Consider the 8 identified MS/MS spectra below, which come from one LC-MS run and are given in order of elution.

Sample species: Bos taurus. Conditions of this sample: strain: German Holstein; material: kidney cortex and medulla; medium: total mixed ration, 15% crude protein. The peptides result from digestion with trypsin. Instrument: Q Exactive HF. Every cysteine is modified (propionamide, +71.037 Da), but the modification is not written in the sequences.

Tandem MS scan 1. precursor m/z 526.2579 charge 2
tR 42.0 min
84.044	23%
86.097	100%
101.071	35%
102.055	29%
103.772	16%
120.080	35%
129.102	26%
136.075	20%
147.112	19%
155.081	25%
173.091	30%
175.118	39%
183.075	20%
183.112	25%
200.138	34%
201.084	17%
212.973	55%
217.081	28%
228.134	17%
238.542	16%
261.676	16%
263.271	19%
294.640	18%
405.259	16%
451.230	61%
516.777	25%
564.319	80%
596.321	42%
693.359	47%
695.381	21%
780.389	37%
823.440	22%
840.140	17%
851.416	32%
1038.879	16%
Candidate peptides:
* EAASELLM(+31.99)R [0.85]
Molecular formula: C42H74N12O17S | Error: -0.3 ppm | Bonds covered: 6 of 8 | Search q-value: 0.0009 | Species: Bos taurus
Labelled peaks:
- imm. E-H2O, 84.044
- imm. L/I, 86.097
- a1, 102.055
- a2, 173.091
- y1, 175.118
- b2-H2O, 183.075
- b2, 201.084
- internal-SE, 217.081
- y3, 451.230
- y4, 564.319
- y5, 693.359
- y6, 780.389
- y7, 851.416

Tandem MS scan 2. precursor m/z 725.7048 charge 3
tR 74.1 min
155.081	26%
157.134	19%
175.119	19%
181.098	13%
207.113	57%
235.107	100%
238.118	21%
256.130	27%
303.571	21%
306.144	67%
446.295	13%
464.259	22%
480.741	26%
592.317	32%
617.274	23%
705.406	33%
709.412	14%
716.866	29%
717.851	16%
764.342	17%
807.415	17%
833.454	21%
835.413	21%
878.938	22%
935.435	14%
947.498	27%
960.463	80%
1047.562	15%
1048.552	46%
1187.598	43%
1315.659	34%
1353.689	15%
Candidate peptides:
* AYAISGPTVQGGLPVFHW(+31.99)SR [0.85]
Molecular formula: C100H147N27O28 | Error: +0.8 ppm | Bonds covered: 10 of 19 | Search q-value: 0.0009 | Species: Bos taurus
Labelled peaks:
- internal-GP, 155.081
- y1, 175.119
- a2, 207.113
- b2, 235.107
- internal-GPT-H2O, 238.118
- internal-GPT, 256.130
- b3, 306.144
- y7²⁺, 480.741
- y4, 617.274
- y5, 764.342
- y15²⁺, 835.413
- y16²⁺, 878.938
- y7, 960.463
- y10, 1187.598
- y11, 1315.659

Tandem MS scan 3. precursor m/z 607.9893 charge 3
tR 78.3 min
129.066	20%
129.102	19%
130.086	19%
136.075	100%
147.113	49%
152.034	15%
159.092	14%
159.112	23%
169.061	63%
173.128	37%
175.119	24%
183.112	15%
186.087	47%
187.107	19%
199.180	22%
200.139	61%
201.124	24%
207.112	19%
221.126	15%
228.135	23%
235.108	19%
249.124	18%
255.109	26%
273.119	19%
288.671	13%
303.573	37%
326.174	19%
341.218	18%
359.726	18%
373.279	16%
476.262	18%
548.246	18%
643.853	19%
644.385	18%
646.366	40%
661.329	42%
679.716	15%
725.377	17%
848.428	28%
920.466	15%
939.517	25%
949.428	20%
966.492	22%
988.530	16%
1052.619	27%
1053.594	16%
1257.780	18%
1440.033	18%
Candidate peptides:
* GQSVYAYLNSHLDLIK selected as M+1 [0.99]
Molecular formula: C83H129N21O25 | Bonds covered: 8 of 15 | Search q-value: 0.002 | Species: Bos taurus
Labelled peaks:
- y1-H2O, 129.102
- y1-NH3, 130.086
- imm. Y, 136.075
- y1, 147.113
- b2-NH3, 169.061
- b2, 186.087
- b3-H2O, 255.109
- b3, 273.119
- y3, 373.279
- y11²⁺, 643.853
- y12²⁺, 725.377
- y8, 939.517
- y9, 1052.619

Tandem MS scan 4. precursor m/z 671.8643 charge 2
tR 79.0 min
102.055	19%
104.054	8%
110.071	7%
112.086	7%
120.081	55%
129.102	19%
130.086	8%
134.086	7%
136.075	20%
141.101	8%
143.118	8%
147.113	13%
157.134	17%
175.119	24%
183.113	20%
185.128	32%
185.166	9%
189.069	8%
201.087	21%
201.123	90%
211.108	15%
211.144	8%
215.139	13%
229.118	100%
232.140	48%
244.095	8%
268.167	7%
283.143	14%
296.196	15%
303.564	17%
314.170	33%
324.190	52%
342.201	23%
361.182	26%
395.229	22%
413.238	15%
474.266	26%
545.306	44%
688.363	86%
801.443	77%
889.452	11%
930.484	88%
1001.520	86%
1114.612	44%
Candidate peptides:
* EVLAELE(+14.02)ALEGR [0.90]
Molecular formula: C58H99N15O21 | Error: +0.0 ppm | Bonds covered: 10 of 11 | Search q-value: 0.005
Labelled peaks:
- a1, 102.055
- imm. R-NH3, 112.086
- internal-LA-CO, 157.134
- y1, 175.119
- internal-LA, 185.128
- internal-AE, 201.087
- a2, 201.123
- b2-H2O, 211.108
- b2, 229.118
- y2, 232.140
- internal-LAE, 314.170
- b3-H2O, 324.190
- b3, 342.201
- y3, 361.182
- b4-H2O, 395.229
- b4, 413.238
- y4, 474.266
- y5, 545.306
- y6, 688.363
- y7, 801.443
- y8, 930.484
- y9, 1001.520
- y10, 1114.612

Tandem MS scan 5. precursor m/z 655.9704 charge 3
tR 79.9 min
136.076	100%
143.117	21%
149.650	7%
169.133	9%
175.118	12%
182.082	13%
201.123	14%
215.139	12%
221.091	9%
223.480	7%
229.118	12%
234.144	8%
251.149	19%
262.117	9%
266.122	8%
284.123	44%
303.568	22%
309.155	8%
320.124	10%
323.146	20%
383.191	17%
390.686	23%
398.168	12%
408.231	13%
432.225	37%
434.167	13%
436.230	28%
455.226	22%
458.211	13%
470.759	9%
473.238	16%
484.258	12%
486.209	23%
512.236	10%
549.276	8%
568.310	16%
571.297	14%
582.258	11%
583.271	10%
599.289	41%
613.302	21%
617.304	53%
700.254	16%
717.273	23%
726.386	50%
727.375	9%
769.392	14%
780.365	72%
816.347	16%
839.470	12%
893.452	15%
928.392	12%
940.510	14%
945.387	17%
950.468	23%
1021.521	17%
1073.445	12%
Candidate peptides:
* DGFNPADVEAGLYGQHLY [0.99]
Molecular formula: C89H124N22O29 | Error: -0.6 ppm | Bonds covered: 11 of 17 | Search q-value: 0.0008 | Species: Bos taurus
Labelled peaks:
- imm. Y, 136.076
- y1, 182.082
- internal-VE-CO, 201.123
- internal-YG, 221.091
- internal-VE, 229.118
- internal-HL, 251.149
- internal-FN, 262.117
- internal-PAD, 284.123
- y5²⁺, 309.155
- b3, 320.124
- internal-GQH, 323.146
- internal-PADV, 383.191
- y6²⁺, 390.686
- internal-NPAD, 398.168
- y3, 432.225
- b4, 434.167
- internal-GQHL, 436.230
- internal-YGQH, 486.209
- internal-PADVE, 512.236
- internal-PADVEA, 583.271
- y5, 617.304
- b7-NH3, 700.254
- b7, 717.273
- y6, 780.365
- b8, 816.347
- y7, 893.452
- b9, 945.387
- y8, 950.468
- y9, 1021.521
- b11, 1073.445

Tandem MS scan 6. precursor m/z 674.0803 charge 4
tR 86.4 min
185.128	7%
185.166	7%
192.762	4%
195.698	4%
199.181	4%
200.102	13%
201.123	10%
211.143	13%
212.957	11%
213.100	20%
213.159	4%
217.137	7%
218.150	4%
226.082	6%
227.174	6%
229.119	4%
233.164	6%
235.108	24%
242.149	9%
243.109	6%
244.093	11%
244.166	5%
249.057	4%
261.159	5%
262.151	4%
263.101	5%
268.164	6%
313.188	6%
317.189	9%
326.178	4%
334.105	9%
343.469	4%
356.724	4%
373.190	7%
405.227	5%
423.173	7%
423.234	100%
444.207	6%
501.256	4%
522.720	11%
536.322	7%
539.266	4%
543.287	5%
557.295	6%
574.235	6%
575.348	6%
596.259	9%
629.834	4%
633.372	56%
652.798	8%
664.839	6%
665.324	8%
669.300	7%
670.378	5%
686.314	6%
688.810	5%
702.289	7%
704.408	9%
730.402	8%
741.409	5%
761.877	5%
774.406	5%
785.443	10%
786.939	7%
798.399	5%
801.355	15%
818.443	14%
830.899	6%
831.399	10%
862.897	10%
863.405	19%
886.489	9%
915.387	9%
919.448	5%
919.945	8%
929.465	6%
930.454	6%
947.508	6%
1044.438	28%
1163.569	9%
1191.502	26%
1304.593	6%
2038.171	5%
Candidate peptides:
* DFSSHQVNEFLAQMLQNAPLPLGH [0.99]
Molecular formula: C120H181N33O36S | Error: -5.4 ppm | Bonds covered: 15 of 23 | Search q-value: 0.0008 | Species: Bos taurus
Labelled peaks:
- internal-LA, 185.128
- internal-AQ, 200.102
- internal-PL, 211.143
- y2, 213.100
- internal-NE-H2O, 226.082
- internal-FL-CO, 233.164
- a2, 235.108
- internal-LQ, 242.149
- internal-QN, 243.109
- internal-NE, 244.093
- internal-FL, 261.159
- b2, 263.101
- internal-PLG, 268.164
- internal-LAQ, 313.188
- y6²⁺, 317.189
- y3, 326.178
- internal-QML, 373.190
- y4-H2O, 405.227
- y4, 423.234
- b9²⁺, 522.720
- y5, 536.322
- b5, 574.235
- b10²⁺, 596.259
- y6, 633.372
- b11²⁺, 652.798
- b6, 702.289
- y7, 704.408
- b7, 801.355
- y8, 818.443
- b8, 915.387
- b9, 1044.438
- y21-H2O²⁺, 1163.569
- b10, 1191.502
- b11, 1304.593

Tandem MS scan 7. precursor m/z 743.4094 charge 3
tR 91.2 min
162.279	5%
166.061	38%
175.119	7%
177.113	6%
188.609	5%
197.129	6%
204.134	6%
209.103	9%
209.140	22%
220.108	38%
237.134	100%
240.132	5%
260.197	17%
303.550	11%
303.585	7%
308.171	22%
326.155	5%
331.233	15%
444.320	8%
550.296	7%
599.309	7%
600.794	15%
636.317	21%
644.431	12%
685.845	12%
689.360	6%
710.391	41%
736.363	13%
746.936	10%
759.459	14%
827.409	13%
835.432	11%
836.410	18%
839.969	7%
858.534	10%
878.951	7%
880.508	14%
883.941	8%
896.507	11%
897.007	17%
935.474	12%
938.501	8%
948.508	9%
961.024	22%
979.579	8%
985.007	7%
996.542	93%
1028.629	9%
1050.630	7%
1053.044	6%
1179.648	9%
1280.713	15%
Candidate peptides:
* VHAELADVLTEAVVDSILAIK and a sodium ion in place of a proton (+21.982 Da), position not fixed by the fragments [0.90]
Species: Bos taurus
Labelled peaks:
- internal-HA, 209.103
- a2, 209.140
- b2, 237.134
- y2, 260.197
- b3, 308.171
- y3, 331.233
- y4, 444.320
- b5, 550.296
- b11²⁺, 600.794
- b12²⁺, 636.317
- y6, 644.431
- b13²⁺, 685.845
- b7, 736.363
- y14²⁺, 746.936
- y7, 759.459
- b16-H2O²⁺, 827.409
- b8, 835.432
- b16²⁺, 836.410
- y16²⁺, 839.969
- y8, 858.534
- b17-H2O²⁺, 883.941
- y17²⁺, 896.507
- y17²⁺+i, 897.007
- b9, 948.508
- y18²⁺, 961.024
- b19²⁺, 985.007
- y19²⁺, 996.542
- y10, 1028.629
- y11, 1179.648
- y12, 1280.713

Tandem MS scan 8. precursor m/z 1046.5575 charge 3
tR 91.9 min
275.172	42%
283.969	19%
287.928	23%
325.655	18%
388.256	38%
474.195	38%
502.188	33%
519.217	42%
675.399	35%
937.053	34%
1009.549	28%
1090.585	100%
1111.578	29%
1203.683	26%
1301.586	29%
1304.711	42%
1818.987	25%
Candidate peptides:
* GFDQAPVVDESGVILGM(+15.99)VTLGNMLSSLLAGK selected as M+3 [0.90]
Molecular formula: C137H228N34O45S2 | Bonds covered: 8 of 30 | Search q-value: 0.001 | Species: Bos taurus
Labelled peaks:
- y3, 275.172
- y4, 388.256
- b5-NH3, 502.188
- b5, 519.217
- y7, 675.399
- y11, 1090.585
- y12, 1203.683
- b13, 1301.586
- y13, 1304.711